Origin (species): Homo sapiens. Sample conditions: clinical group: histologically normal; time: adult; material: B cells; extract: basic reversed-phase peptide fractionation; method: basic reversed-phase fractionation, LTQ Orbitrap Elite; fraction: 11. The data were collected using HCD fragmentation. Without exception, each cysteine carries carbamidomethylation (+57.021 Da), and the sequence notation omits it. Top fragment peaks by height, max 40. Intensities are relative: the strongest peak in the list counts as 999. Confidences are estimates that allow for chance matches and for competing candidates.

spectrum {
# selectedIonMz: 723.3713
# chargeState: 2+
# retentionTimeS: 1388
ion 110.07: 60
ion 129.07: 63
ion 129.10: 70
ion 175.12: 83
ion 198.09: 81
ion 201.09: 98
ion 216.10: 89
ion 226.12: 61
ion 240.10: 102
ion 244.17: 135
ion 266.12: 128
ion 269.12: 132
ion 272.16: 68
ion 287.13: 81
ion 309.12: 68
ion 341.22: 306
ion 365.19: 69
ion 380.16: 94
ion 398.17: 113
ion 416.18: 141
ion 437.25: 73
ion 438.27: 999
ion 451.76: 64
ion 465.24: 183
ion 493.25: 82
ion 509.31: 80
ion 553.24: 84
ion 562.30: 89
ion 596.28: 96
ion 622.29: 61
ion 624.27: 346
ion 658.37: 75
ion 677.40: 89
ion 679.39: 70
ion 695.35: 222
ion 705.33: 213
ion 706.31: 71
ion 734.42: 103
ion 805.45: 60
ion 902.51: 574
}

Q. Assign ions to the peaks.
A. 244.17 = y2 +PK; 341.22 = y3 +P; 438.27 = y4 +P; 509.31 = y5 +A; 677.40 = y7 +PA; 734.42 = y8 +G; 805.45 = y9 +A; 902.51 = y10 +P; 451.76 = y10^2; 129.07 = b2 +AG; 216.10 = b3 +S; 287.13 = b4 +A; 416.18 = b5 +E; 129.10 = y1-H2O; 198.09 = b3-H2O; 269.12 = b4-H2O; 398.17 = b5-H2O; 201.09 = int(AE); 226.12 = int(QP); 465.24 = int(PAGPAA)

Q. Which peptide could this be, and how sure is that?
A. AGSAEQPAGPAAPPPK, very strong, 99%

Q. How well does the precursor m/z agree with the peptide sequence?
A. The error is -2.1 ppm, given a calculated m/z of 723.3728.

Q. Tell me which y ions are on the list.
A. y2, y3, y4, y5, y7, y8, y9 and y10.

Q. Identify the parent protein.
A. Formin-like protein 1 (FMNL1, O95466), residues 5 to 20.